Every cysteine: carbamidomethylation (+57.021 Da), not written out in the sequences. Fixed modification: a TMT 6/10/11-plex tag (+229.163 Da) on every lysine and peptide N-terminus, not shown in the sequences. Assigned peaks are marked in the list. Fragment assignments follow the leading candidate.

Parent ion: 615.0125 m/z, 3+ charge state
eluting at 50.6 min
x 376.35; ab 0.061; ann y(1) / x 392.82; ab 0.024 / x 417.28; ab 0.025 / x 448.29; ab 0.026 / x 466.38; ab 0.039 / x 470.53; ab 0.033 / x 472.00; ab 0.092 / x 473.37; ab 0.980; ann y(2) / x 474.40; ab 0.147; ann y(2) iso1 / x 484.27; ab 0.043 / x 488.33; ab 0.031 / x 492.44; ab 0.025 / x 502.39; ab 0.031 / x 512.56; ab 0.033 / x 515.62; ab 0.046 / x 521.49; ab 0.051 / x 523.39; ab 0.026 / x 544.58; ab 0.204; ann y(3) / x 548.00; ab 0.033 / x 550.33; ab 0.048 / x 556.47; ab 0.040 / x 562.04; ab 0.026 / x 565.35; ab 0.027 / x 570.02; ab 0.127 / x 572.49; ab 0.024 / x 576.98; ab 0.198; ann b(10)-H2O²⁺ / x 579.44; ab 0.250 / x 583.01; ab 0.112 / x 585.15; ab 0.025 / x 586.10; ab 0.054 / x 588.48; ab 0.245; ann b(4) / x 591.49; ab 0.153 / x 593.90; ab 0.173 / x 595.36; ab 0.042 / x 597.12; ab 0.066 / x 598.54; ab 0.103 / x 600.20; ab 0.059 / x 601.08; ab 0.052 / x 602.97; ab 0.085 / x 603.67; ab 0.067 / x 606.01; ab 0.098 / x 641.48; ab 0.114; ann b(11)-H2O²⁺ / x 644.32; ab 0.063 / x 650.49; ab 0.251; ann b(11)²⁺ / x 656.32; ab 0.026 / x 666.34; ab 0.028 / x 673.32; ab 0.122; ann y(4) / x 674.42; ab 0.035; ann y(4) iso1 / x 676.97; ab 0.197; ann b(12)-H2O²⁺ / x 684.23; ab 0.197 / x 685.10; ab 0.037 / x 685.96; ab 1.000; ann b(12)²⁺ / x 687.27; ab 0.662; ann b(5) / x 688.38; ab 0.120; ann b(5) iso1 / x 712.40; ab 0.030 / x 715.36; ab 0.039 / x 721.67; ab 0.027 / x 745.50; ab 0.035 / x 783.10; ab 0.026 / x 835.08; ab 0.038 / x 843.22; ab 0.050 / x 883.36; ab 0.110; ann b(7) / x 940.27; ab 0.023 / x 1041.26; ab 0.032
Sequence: DSGVVPVGTEEAPK
Reliability: 99%
Monoisotopic mass: 1842.0140 Da
Precursor mass error: +0.9 ppm
Intensity explained: 61%
Cleavages seen: 7 of 13
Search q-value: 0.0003
Source protein: Complex I assembly factor TMEM126B, mitochondrial (TMEM126B, Q8IUX1)
Measured neutral mass: 1842.016 Da
Residues whose order the peaks leave open: D1-V4, P6-V7, G8-E10

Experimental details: The biological source of the sample is Homo sapiens. Sample conditions: run type: fraction series; material: hiPSC-derived pancreatic endocrine cells and adult pancreatic islets (mixed in TMT pool); extract: basic pH reversed-phase peptide fraction. The peptides come from proteins digested with trypsin. Fragmentation: CID; instrument: Orbitrap Fusion. Fragment masses are of low resolution, good to about 0.5 m/z.